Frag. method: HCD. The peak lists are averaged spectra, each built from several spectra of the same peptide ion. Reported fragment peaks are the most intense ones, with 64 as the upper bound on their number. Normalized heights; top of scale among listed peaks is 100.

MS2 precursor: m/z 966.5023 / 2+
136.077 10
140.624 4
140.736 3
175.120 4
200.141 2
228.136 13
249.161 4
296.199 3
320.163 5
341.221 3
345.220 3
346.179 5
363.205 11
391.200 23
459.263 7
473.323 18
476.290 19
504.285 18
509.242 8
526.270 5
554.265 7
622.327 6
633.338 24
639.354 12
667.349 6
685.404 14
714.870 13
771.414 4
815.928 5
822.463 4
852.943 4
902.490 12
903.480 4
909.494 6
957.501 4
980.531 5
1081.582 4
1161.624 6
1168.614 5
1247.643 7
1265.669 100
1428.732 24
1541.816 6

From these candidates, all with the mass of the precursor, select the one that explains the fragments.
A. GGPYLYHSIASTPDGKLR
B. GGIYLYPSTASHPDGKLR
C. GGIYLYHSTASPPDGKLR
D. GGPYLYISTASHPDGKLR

B

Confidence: high
Interpreted peaks: 1265.669 is y12, 1428.732 is y13, 633.338 is y12 2+, 391.200 is b4, 476.290 is a5, 504.285 is b5, 473.323 is y4, 685.404 is y6, 228.136 is b3, 714.870 is y13 2+, 639.354 is a6, 363.205 is a4, 136.077 is imm(Y), 1541.816 is y14, 667.349 is b6, 909.494 is y8, 1168.614 is y11, 980.531 is y9, 822.463 is y7, 771.414 is y14 2+, 957.501 is precursor-H2O 2+, 175.120 is y1, 852.943 is y15 2+, 1081.582 is y10, 200.141 is a3